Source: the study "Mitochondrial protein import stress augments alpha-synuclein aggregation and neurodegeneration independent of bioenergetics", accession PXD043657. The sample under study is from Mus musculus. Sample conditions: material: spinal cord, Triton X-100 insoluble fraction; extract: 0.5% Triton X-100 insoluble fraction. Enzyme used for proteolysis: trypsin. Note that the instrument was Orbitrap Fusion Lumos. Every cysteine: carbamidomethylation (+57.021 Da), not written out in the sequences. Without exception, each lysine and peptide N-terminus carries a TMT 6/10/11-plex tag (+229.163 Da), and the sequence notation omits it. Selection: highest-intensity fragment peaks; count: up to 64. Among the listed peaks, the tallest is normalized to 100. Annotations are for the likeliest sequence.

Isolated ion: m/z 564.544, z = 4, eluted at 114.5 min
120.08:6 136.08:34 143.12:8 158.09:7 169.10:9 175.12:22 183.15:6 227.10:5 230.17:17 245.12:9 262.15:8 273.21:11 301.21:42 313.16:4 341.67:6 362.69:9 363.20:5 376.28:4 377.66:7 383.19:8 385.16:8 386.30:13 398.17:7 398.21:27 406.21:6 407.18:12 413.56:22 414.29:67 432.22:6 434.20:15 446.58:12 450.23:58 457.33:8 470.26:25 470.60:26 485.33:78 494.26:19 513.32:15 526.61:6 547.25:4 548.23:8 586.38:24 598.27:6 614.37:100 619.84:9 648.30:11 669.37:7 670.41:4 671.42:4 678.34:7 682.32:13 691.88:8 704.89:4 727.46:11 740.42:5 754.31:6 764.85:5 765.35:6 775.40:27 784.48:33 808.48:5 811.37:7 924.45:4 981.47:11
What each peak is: 175.12 (y1 +R), 262.15 (y2 +S), 363.20 (y3 +T), 450.23 (y4 +S), 678.34 (y6 +LD), 775.40 (y7 +P), 598.27 (y11^2+), 764.85 (y14^2+ +GIY), 301.21 (b1 +A), 414.29 (b2 +I), 485.33 (b3 +A), 614.37 (b4 +E), 727.46 (b5 +L), 784.48 (b6 +G), 158.09 (y1-17), 245.12 (y2-17), 432.22 (y4-18), 547.25 (y5-18), 548.23 (y5-17), 273.21 (a1), 386.30 (a2), 457.33 (a3), 586.38 (a4), 169.10 (int(PA)), 136.08 (Y immonium), 230.17 (whole tag), 765.35 (y14^2+ iso1)
Rank 1: AIAELGIYPAVDPLDSTSR, carrying a calcium ion in place of two protons (+37.947 Da) at an undetermined site
Reliability: 90%
Source protein: ATP synthase F(1) complex catalytic subunit beta, mitochondrial (Atp5f1b, P56480)
Protein's organism: Mus musculus
Precursor neutral mass: 2254.147 Da